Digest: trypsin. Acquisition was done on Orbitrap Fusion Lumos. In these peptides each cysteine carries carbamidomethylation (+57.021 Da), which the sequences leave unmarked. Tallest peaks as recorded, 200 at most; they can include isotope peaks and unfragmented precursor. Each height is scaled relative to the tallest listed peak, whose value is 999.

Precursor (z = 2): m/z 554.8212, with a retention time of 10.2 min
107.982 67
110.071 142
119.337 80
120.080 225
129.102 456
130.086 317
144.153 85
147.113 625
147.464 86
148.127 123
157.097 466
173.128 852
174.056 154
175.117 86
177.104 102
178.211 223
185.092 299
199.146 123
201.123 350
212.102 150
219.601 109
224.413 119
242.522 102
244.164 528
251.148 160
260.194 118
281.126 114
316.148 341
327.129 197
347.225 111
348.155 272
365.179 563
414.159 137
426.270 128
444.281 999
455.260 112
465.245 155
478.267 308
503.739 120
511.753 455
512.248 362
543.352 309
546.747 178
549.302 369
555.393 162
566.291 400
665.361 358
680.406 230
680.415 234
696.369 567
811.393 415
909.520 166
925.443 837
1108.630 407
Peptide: SLDLHVPSLK (prob. 0.99)
Modified residues: none
Calculated mass: 1107.6288 Da
Mass error: -0.9 ppm
Intensity explained: 42%
Cleavages seen: 8 of 9
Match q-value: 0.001
Precursor neutral mass: 1107.628 Da
Annotation: 110.071 immonium H, 129.102 y1-H2O, 130.086 y1-NH3, 147.113 y1, 173.128 a2, 201.123 b2, 260.194 y2, 316.148 b3, 347.225 y3, 426.270 y4-H2O, 444.281 y4, 465.245 internal DLHV, 543.352 y5, 566.291 b5, 665.361 b6, 680.406 y6, 1108.630 p